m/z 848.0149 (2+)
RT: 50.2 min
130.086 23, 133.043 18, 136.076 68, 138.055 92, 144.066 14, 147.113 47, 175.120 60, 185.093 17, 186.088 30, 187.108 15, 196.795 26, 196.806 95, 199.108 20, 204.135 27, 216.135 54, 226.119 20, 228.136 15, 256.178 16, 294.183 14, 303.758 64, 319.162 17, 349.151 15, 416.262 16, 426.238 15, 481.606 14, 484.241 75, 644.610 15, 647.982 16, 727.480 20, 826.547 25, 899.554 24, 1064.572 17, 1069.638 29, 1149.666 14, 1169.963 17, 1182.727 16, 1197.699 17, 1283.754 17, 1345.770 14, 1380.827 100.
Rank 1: VSKPTLNEVVIVGAIR, probability 99%
Calculated mass: 1694.0091 Da | Error: +3.7 ppm | Bond coverage: 9 of 15 | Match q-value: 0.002 | Protein match: Acetyl-CoA acetyltransferase, mitochondrial (ACAT1, F7CE45) | Protein positions: 34-49 | Organism: Equus caballus | Precursor neutral mass: 1694.015 Da | Order not shown by the fragments: V1-S2, N7-E8, V10-V12, G13-I15
Assigned peaks: 175.120: y1; 416.262: y4; 727.480: y7; 826.547: y8; 1069.638: y10; 1182.727: y11; 1283.754: y12; 1380.827: y13; 187.108: b2; 426.238: b8-H2O++; 228.136: int(VGA)

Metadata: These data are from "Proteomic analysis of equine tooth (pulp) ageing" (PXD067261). The sample was taken from Equus caballus. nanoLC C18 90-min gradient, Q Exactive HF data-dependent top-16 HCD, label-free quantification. The protease here was trypsin. Which instrument? Q Exactive HF.